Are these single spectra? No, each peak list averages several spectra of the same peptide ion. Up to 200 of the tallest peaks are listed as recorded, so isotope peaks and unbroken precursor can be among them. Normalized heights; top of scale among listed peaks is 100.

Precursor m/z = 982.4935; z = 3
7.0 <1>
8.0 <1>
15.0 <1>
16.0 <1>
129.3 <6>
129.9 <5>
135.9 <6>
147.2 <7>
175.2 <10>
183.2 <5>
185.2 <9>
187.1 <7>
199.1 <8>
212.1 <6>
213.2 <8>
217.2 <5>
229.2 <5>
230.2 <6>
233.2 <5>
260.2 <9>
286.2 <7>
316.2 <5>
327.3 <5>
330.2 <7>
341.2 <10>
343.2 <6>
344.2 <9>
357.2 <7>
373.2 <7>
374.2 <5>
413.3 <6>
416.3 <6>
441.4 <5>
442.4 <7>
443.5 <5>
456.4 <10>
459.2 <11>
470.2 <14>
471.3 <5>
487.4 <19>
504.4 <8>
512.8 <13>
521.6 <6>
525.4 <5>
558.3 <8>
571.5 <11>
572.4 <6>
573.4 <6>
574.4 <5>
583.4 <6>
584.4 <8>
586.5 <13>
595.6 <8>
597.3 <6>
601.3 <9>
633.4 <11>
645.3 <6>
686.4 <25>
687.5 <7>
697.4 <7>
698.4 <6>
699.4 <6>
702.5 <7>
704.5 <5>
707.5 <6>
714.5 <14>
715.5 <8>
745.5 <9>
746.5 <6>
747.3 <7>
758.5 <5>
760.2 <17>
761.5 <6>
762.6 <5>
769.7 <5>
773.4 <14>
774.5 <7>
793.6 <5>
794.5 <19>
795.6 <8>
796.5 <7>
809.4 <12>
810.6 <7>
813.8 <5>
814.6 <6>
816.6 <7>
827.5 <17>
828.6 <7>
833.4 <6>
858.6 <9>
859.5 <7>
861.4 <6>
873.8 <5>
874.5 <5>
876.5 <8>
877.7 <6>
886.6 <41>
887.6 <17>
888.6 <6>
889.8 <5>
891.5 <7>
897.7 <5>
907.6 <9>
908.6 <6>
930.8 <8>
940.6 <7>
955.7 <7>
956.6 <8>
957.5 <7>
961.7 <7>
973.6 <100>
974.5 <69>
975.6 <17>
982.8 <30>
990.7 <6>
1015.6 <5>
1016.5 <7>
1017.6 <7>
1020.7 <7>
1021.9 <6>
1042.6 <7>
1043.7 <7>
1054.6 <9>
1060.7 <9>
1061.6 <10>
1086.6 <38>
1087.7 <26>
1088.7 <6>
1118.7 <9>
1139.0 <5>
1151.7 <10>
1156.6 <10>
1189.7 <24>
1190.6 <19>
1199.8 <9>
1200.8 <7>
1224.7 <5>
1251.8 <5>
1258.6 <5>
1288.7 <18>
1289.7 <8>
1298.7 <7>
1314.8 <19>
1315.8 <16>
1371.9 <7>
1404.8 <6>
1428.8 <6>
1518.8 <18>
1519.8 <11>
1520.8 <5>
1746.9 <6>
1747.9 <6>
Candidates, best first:
* RSVIDDSISSEVDDIDIIPNEEMLLK (very high)
Modifications: none
Formula: C125H209N31O48S
Monoisotopic mass: 2944.4587 Da
Bond coverage: 19 of 25
Stretches of unproven order: R1-V3, I18-P19, N20-E21, M23-L24
Peak identities:
147.2	y1
260.2	y2
343.2	b3
456.4	b4
504.4	y4
571.5	b5
633.4	y5
686.4	b6
687.5	b6 iso1
702.5	b13^2
714.5	y12^2
745.5	y6-17 or a7
760.2	b14^2
773.4	b7
774.5	b7 iso1
816.6	b15^2
858.6	y7-18 or a8
876.5	y7
886.6	b8
887.6	b8 iso1
973.6	y8 or b9
1042.6	b10-18
1060.7	b10
1086.6	y9
1087.7	y9 iso1
1189.7	b11
1190.6	b11 iso1
1199.8	y10
1200.8	y10 iso1
1288.7	b12
1289.7	b12 iso1
1314.8	y11
1315.8	y11 iso1
1518.8	b14
1519.8	b14 iso1
1746.9	b16
1747.9	b16 iso1

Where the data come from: Species sampled: Zea mays. Fragmentation was done with HCD. Fragments were measured at unit resolution, so match them within 0.5 m/z.